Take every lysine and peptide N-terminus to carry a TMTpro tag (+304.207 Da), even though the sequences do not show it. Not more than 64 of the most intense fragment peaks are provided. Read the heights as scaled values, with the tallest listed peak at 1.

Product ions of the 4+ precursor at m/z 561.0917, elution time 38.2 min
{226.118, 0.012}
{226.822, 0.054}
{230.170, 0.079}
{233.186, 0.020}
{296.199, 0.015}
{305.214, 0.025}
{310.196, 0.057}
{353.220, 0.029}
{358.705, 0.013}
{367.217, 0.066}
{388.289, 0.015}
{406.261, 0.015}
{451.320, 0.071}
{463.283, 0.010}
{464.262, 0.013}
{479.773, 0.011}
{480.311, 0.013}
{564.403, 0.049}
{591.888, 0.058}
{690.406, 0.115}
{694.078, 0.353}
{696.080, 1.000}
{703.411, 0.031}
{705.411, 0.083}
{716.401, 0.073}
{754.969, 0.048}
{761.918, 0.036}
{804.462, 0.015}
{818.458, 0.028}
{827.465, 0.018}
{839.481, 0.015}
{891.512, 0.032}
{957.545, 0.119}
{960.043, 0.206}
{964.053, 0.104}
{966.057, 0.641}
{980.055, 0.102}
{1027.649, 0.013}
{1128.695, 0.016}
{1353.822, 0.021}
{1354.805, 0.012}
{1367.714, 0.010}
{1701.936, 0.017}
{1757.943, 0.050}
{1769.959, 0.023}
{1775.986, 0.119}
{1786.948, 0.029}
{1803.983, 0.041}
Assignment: TGRNPQTGKEIK
ID confidence: 90%
PTMs: only the fixed ones
Calculated monoisotopic mass: 2240.3422 Da
Neutral mass: 2240.338 Da
Stretches of unproven order: P5-Q6, G8-E10
Annotation:
305.21  cleaved tag
310.20  b3²⁺
358.71  b4-NH3²⁺
367.22  b4²⁺
406.26  b1
451.32  y1
463.28  b2
479.77  b6²⁺
564.40  y2
591.89  y5²⁺
716.40  b4-NH3
754.97  y8²⁺
839.48  b10²⁺

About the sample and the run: Protease for the digest: trypsin. The mass spectrometer used for acquisition was Orbitrap Fusion Lumos.